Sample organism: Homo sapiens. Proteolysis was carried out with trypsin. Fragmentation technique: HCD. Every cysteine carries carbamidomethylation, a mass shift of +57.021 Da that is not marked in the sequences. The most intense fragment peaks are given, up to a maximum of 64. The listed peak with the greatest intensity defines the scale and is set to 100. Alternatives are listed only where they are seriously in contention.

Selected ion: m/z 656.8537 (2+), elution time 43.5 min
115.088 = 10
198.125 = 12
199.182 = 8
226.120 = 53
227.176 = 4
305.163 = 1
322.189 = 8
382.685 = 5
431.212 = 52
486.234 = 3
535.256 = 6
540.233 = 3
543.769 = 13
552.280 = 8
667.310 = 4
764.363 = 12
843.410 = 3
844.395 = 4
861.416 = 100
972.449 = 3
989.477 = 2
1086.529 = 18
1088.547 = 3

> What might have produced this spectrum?
1. LLPQPPDTEFR, secure, 99%

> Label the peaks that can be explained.
- 198.13: internal PQ-CO
- 199.18: a2
- 226.12: internal PQ
- 227.18: b2
- 305.16: y2-NH3
- 322.19: y2
- 382.69: y6^2+
- 431.21: y7^2+
- 486.23: y8-H2O^2+
- 535.26: y4-NH3
- 540.23: internal PPDTE
- 543.77: y9^2+
- 552.28: y4
- 667.31: y5
- 764.36: y6
- 843.41: y7-H2O
- 844.40: y7-NH3
- 861.42: y7
- 972.45: y8-NH3
- 989.48: y8
- 1086.53: y9

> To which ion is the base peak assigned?
The ion y7 accounts for m/z 861.416: the last 7 residues (PPDTEFR), charge 1+.